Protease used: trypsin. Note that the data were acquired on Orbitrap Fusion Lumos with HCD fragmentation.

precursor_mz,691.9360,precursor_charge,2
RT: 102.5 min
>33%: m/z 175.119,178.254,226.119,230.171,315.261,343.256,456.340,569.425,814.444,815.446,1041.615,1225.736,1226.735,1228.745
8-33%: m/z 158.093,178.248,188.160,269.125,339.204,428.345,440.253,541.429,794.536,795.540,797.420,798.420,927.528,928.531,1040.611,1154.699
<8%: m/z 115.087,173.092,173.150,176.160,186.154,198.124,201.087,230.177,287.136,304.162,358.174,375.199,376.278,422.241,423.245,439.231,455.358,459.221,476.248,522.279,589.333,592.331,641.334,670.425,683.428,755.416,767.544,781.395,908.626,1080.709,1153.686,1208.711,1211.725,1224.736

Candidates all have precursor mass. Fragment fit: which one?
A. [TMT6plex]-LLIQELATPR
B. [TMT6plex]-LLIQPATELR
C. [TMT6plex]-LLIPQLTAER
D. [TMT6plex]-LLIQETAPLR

Option C. Matches among the b and y ions: 7 for A, 9 for B, 12 for C and 7 for D.

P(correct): 99%
Peak identities:
158.09	y(1)-NH3
175.12	y(1)
230.17	whole tag
287.14	y(2)-NH3
304.16	y(2)
315.26	a(1)
339.20	int IPQ
343.26	b(1)
358.17	y(3)-NH3
375.20	y(3)
428.35	a(2)
440.25	int PQLT
456.34	b(2)
459.22	y(4)-NH3
476.25	y(4)
541.43	a(3)
569.43	b(3)
589.33	y(5)
794.54	b(5)
797.42	y(7)-NH3
814.44	y(7)
927.53	y(8)
1040.61	y(9)